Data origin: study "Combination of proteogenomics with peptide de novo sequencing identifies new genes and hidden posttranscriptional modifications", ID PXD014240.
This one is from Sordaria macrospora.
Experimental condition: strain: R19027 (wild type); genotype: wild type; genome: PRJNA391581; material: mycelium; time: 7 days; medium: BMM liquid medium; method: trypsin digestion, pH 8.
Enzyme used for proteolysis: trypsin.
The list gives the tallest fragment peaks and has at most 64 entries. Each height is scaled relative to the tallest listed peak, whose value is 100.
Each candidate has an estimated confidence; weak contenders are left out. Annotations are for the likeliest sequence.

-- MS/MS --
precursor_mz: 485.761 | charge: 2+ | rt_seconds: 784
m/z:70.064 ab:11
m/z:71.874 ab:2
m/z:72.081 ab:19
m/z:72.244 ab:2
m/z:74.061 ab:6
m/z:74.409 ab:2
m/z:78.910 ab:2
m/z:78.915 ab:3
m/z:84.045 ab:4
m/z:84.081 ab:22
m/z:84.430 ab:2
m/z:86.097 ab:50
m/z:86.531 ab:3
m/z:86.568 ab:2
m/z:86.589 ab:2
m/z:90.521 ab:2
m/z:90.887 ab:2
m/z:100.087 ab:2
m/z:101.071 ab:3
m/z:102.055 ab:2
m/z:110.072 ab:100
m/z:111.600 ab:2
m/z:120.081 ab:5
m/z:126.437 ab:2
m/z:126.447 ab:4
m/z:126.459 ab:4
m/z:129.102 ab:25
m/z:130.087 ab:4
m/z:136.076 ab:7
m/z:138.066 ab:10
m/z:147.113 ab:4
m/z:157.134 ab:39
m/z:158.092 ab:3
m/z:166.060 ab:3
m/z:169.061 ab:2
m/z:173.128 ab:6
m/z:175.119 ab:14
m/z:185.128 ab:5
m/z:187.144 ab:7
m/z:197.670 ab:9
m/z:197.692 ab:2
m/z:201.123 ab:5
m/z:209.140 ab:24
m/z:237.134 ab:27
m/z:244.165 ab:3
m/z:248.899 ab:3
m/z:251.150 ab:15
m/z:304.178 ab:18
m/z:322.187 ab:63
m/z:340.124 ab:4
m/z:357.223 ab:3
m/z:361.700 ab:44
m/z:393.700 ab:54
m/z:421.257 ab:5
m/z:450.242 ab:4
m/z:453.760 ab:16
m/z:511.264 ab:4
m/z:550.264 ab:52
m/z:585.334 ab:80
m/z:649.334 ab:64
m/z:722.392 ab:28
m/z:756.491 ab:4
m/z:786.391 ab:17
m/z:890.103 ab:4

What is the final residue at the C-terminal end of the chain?
R = arginine.

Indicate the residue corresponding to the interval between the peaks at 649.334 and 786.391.
A residue mass of 137.059, that of histidine (H), matches the observed gap of 137.057.

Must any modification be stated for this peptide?
Yes, the peptide bears oxidation on M7.

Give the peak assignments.
ion	m/z
y1+ +R	175.12
y4+ +EVM[Oxidation]	550.26
y5+ +V	649.33
y6+ +H	786.39
y6++	393.70
y7++ +L	450.24
b2+ +AL	185.13
b3+ +H	322.19
b4+ +V	421.26
y1-NH3+	158.09
y3-CH4SO+	357.22
y5-CH4SO+	585.33
y6-CH4SO+	722.39
y6-CH4SO++	361.70
b3-H2O+	304.18
a2+	157.13
parent-CH4SO++	453.76
internal HV-CO	209.14
internal HV	237.13
internal LH	251.15
Imm-V	72.08
Imm-E-H2O	84.05
Imm-L/I	86.10
Imm-E	102.06
Imm-H	110.07

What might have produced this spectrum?
ALHVEVM[Oxidation]R
Estimated probability: 99%

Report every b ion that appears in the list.
b2, b3 and b4.

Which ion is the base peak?
The ion Imm-H gives the peak at m/z 110.072; it corresponds to the immonium ion of histidine.

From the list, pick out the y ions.
y1, y4, y5, y6 and y7.

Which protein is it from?
Fe2OG dioxygenase domain-containing protein (SMACR_02180, A0A8S8ZYS7), residues 158 to 165.